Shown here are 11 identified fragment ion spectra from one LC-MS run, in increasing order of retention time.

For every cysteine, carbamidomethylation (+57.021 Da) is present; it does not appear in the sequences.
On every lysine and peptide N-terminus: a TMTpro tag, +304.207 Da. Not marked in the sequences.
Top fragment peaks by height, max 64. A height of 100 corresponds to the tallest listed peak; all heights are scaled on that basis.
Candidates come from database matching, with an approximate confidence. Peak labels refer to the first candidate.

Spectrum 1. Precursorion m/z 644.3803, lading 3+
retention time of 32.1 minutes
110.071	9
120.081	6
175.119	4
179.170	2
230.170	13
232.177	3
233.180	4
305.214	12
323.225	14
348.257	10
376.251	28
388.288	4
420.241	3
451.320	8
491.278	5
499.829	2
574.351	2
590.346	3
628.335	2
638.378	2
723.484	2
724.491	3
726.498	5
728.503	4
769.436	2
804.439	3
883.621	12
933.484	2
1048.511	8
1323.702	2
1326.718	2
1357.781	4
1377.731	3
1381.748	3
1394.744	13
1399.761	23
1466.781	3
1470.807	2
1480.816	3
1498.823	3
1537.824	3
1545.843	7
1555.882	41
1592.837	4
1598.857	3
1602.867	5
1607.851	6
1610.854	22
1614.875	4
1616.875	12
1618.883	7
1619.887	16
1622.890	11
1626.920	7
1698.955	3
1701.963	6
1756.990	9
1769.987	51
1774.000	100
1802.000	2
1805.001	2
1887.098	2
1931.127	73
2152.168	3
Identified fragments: 451.320 = y1; 883.621 = y2; 499.829 = y3²⁺; 1357.781 = y6; 1555.882 = y8; 376.251 = b1; 574.351 = b3; 804.439 = b5; 933.484 = b6; 1048.511 = b7; 1480.816 = b8; 769.436 = y8-H2O²⁺; 348.257 = a1; 638.378 = prec-H2O³⁺; 1931.127 = prec; 305.214 = cleaved tag
Possible peptides:
1. APTTEEDKK 99%
Mass error: -0.1 ppm
Neutral mass: 1930.119 Da

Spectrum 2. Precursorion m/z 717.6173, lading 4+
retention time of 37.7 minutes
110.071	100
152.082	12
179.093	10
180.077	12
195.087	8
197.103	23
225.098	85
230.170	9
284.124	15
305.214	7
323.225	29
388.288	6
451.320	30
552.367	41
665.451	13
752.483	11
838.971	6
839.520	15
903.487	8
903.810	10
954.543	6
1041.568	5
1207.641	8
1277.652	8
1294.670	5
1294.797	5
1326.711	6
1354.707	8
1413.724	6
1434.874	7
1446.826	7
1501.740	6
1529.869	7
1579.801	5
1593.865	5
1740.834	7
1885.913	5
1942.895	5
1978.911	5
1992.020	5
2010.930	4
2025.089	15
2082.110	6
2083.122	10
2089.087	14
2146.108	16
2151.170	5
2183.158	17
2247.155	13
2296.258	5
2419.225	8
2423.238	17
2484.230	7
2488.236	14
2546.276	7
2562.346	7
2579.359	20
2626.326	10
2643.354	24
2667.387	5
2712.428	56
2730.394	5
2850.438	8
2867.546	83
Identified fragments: 451.320 = y1; 552.367 = y2; 665.451 = y3; 752.483 = y4; 839.520 = y5; 954.543 = y6; 1041.568 = y7; 1294.670 = b11; 1413.724 = b12-H2O; 2010.930 = b17-H2O; 284.124 = int(PGE); 110.071 = immonium H; 305.214 = cleaved tag
Possible peptides:
1. HSPGEITGPGGHFM[Oxidation]TSDSSLTK 90%
Mass error: -0.5 ppm
Neutral mass: 2866.440 Da

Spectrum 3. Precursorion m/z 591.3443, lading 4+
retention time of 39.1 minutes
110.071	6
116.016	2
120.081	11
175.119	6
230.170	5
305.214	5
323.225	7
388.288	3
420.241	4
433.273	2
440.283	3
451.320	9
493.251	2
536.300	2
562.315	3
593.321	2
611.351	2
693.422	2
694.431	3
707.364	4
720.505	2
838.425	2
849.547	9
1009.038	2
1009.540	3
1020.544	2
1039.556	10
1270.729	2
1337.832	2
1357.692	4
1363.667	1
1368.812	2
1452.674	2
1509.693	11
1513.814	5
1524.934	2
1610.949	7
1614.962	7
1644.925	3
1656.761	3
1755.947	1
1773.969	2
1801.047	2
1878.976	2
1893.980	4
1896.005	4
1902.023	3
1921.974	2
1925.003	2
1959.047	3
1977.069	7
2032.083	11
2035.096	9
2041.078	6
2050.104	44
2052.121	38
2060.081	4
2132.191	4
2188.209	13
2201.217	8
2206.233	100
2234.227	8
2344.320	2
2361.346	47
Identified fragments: 175.119 = y1; 720.505 = y3; 849.547 = y4; 1524.934 = y7; 1801.047 = y9; 433.273 = b1; 562.315 = b2; 838.425 = b4; 1270.729 = b5; 1513.814 = b7; 1755.947 = b9; 120.081 = immonium F; 305.214 = cleaved tag
Possible peptides:
1. QEFEKQDELKR 90%
Mass error: +0.3 ppm
Neutral mass: 2361.348 Da

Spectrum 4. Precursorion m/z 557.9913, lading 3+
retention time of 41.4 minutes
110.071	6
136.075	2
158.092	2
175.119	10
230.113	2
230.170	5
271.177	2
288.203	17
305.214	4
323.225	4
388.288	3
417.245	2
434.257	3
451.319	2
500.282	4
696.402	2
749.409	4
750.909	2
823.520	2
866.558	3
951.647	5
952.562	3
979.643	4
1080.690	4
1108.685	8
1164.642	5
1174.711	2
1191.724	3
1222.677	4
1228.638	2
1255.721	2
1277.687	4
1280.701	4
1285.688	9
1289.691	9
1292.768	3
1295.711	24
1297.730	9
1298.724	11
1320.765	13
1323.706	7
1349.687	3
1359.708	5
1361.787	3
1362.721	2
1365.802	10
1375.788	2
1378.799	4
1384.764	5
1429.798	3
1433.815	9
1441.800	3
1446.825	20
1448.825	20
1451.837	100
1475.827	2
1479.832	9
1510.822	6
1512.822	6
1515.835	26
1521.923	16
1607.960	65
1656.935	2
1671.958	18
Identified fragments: 175.119 = y1; 288.203 = y2; 417.245 = y3; 866.558 = b2; 979.643 = b3; 1108.685 = b4; 1255.721 = b5; 1384.764 = b6; 158.092 = y1-NH3; 271.177 = y2-NH3; 500.282 = y4-CH4SO; 1191.724 = b5-CH4SO; 1320.765 = b6-CH4SO; 1479.832 = b7-H2O; 951.647 = a3; 1080.690 = a4; 1671.958 = prec; 305.214 = cleaved tag
Possible peptides:
1. KELEM[Oxidation]EIR 90%
Mass error: -0.1 ppm
Neutral mass: 1670.952 Da

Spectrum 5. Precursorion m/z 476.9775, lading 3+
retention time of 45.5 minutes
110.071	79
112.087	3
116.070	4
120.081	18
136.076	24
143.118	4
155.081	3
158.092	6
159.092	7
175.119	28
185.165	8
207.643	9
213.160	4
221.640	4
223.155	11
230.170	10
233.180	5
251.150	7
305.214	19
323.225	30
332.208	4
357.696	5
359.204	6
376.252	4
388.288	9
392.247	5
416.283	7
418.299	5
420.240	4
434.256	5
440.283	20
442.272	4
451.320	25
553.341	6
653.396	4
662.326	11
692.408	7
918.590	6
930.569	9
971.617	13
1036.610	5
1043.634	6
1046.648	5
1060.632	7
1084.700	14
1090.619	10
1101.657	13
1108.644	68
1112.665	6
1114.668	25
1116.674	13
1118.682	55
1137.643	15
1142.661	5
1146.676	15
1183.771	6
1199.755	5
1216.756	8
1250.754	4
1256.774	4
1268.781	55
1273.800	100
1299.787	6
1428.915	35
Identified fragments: 175.119 = y1; 692.408 = y6; 971.617 = b3; 1084.700 = b4; 1183.771 = b5; 158.092 = y1-NH3; 1428.915 = prec; 112.087 = immonium R-NH3; 120.081 = immonium F; 305.214 = cleaved tag
Possible peptides:
1. KSFLVAR 90%
Mass error: -0.2 ppm
Neutral mass: 1427.911 Da

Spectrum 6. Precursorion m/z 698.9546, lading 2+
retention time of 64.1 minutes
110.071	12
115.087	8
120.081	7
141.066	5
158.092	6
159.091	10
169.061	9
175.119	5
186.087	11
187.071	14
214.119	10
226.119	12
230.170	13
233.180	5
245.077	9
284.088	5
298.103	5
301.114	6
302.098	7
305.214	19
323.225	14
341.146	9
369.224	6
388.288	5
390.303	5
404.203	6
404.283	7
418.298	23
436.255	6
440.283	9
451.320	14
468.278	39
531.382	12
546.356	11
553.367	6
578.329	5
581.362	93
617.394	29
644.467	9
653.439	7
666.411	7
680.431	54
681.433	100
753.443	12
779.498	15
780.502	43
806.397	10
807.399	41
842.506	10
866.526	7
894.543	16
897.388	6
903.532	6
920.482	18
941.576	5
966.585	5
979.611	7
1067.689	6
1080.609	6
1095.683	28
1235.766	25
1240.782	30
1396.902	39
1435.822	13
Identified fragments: 451.320 = y1; 666.411 = y4; 753.443 = y5; 866.526 = y6; 979.611 = y7; 418.298 = b1; 531.382 = b2; 644.467 = b3; 390.303 = a1; 1396.902 = prec; 305.214 = cleaved tag
Possible peptides:
1. LLLSSGAK 90%
Mass error: +0.0 ppm
Neutral mass: 1395.895 Da

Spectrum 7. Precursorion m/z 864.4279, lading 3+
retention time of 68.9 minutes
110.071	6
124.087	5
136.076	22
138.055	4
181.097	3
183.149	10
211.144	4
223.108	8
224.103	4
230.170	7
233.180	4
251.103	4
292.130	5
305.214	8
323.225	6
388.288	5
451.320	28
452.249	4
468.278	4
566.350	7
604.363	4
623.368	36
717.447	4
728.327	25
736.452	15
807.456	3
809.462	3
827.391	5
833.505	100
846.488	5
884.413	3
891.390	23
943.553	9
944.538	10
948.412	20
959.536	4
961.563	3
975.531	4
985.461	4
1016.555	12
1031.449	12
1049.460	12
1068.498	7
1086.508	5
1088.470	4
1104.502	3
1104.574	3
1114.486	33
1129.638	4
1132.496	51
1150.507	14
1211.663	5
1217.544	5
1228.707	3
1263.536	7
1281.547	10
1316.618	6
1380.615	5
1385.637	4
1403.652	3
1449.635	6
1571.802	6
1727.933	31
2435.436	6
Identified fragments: 451.320 = y1; 566.350 = y2; 623.368 = y3; 736.452 = y4; 833.505 = y5; 961.563 = y6; 1211.663 = y8; 452.249 = b1; 728.327 = b3; 891.390 = b4; 948.412 = b5; 1049.460 = b6; 1150.507 = b7; 1281.547 = b8; 1380.615 = b9; 943.553 = y6-H2O; 944.538 = y6-NH3; 827.391 = b4-CH4SO; 884.413 = b5-CH4SO; 985.461 = b6-CH4SO; 1031.449 = b6-H2O; 1086.508 = b7-CH4SO; 1132.496 = b7-H2O; 1217.544 = b8-CH4SO; 1263.536 = b8-H2O; 1316.618 = b9-CH4SO; 1403.652 = b10-CH4SO; 1449.635 = b10-H2O; 183.149 = int(PL-CO); 211.144 = int(PL); 223.108 = int(SY-CO); 251.103 = int(SY); 292.130 = int(YQ); 136.076 = immonium Y; 305.214 = cleaved tag
Possible peptides:
1. M[Oxidation]M[Oxidation]EYGTTMVSYQPLGDK 99%
Mass error: +0.2 ppm
Neutral mass: 2590.262 Da

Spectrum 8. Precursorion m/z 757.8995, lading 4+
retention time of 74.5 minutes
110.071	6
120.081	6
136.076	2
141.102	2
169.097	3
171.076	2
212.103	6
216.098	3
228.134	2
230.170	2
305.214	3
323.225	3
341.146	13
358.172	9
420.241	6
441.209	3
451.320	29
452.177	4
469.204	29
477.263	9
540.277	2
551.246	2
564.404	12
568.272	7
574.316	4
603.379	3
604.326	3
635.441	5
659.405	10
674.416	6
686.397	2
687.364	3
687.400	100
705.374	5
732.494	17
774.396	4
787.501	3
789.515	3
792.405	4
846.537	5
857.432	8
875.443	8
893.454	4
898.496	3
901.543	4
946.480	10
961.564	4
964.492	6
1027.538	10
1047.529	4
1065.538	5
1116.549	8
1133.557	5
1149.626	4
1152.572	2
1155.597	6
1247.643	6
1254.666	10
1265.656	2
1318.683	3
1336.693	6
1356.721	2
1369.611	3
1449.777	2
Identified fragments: 451.320 = y1; 564.404 = y2; 635.441 = y3; 732.494 = y4; 789.515 = y5; 846.537 = y6; 961.564 = y7; 1149.626 = y9; 420.241 = b1; 604.326 = b3; 705.374 = b4; 792.405 = b5; 893.454 = b6; 964.492 = b7; 1065.538 = b8; 1152.572 = b9; 1265.656 = b10; 1336.693 = b11; 1449.777 = b12; 687.364 = b4-H2O; 774.396 = b5-H2O; 875.443 = b6-H2O; 946.480 = b7-H2O; 1047.529 = b8-H2O; 1247.643 = b10-H2O; 1318.683 = b11-H2O; 212.103 = int(GGP); 305.214 = cleaved tag
Possible peptides:
1. DPSTSTATSLAINTSQGMDGGPAIK 99%
Mass error: +0.3 ppm
Neutral mass: 3027.569 Da

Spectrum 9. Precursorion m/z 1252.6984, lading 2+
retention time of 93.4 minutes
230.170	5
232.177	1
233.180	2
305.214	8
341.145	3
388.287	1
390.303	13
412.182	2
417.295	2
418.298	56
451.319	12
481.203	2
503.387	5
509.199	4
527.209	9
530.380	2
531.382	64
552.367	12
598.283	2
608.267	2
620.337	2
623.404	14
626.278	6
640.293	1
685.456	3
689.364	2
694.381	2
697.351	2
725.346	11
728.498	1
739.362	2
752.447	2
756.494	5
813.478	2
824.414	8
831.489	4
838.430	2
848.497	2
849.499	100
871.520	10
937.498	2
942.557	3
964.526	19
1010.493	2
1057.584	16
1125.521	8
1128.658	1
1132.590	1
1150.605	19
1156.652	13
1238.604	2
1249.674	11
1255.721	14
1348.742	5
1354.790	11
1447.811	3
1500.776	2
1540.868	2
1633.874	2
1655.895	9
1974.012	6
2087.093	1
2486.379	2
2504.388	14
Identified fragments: 451.319 = y1; 552.367 = y2; 623.404 = y3; 752.447 = y4; 849.499 = y5; 964.526 = y6; 1150.605 = y7; 1249.674 = y8; 1348.742 = y9; 1447.811 = y10; 1633.874 = y12; 1974.012 = y16; 2087.093 = y17; 418.298 = b1; 531.382 = b2; 685.456 = b4; 756.494 = b5; 871.520 = b6; 942.557 = b7; 1057.584 = b8; 1156.652 = b9; 1255.721 = b10; 1354.790 = b11; 1540.868 = b12; 1655.895 = b13; 831.489 = y5-H2O; 1132.590 = y7-H2O; 390.303 = a1; 503.387 = a2; 728.498 = a5; 1128.658 = a9; 2504.388 = prec; 341.145 = int(PGAD); 412.182 = int(PGADA); 527.209 = int(PGADAD); 305.214 = cleaved tag
Possible peptides:
1. IIPGADADVVVWDPEATK 99%
Mass error: +0.1 ppm
Neutral mass: 2503.382 Da

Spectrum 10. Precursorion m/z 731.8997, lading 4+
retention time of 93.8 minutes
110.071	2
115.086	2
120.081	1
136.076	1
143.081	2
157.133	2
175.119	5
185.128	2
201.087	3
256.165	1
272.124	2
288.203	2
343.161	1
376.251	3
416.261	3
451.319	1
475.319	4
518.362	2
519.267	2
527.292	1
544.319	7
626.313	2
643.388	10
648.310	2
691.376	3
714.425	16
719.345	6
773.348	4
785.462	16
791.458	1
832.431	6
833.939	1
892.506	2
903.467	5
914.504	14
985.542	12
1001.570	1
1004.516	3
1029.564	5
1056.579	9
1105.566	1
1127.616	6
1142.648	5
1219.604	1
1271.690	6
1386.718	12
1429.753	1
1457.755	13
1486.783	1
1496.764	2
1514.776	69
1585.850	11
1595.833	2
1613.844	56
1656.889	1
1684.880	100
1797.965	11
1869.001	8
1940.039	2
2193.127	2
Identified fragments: 175.119 = y1; 288.203 = y2; 416.261 = y3; 544.319 = y4; 643.388 = y5; 714.425 = y6; 785.462 = y7; 914.504 = y8; 985.542 = y9; 1056.579 = y10; 1127.616 = y11; 791.458 = b5; 892.506 = b6; 1029.564 = b7; 1142.648 = b8; 1271.690 = b9; 1386.718 = b10; 1457.755 = b11; 1514.776 = b12; 1613.844 = b13; 1684.880 = b14; 1797.965 = b15; 1869.001 = b16; 1940.039 = b17; 527.292 = y4-NH3; 1496.764 = b12-H2O; 1595.833 = b13-H2O; 833.939 = b14-H2O²⁺; 2193.127 = b20-H2O; 1001.570 = a7; 1429.753 = a11; 1486.783 = a12; 1585.850 = a13; 1656.889 = a14; 115.086 = int(AA-CO); 143.081 = int(AA); 157.133 = int(AI-CO); 185.128 = int(AI); 201.087 = int(AE); 256.165 = int(AIA); 272.124 = int(AAE); 343.161 = int(DAGV); 110.071 = immonium H
Possible peptides:
1. TSVAQTHLEDAGVAIAAAEAAVQQLR 99%
Mass error: +0.3 ppm
Neutral mass: 2923.570 Da

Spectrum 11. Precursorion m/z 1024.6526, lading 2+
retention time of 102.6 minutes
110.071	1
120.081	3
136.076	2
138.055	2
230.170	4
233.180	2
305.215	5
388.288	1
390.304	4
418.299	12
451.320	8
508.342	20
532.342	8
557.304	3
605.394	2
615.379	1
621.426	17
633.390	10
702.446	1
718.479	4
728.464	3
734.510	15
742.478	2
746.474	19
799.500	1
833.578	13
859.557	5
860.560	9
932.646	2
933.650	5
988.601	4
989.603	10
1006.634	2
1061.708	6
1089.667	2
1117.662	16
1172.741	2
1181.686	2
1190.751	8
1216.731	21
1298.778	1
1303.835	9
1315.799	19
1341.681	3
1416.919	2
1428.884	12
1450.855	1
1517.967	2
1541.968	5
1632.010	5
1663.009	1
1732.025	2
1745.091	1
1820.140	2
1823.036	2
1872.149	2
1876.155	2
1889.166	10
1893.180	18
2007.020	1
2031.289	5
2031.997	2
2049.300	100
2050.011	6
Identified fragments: 451.320 = y1; 508.342 = y2; 621.426 = y3; 734.510 = y4; 833.578 = y5; 932.646 = y6; 418.299 = b1; 532.342 = b2; 633.390 = b3; 746.474 = b4; 859.557 = b5; 988.601 = b6; 615.379 = b3-H2O; 728.464 = b4-H2O; 390.304 = a1; 605.394 = a3; 718.479 = a4; 305.215 = cleaved tag
Possible peptides:
1. INTILEQVVILGK 99%
Mass error: +0.2 ppm
Neutral mass: 2047.291 Da

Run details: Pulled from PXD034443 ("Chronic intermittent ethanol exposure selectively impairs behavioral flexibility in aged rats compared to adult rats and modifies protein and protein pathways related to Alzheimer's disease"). The analysed material came from Rattus norvegicus. Experimental condition: material: hippocampus; time: young adult (8 weeks old at start); tmt mix: ethanol gavage and water gavage rats; fraction: 24. Protein digestion was performed with trypsin. MS used: Q Exactive HF.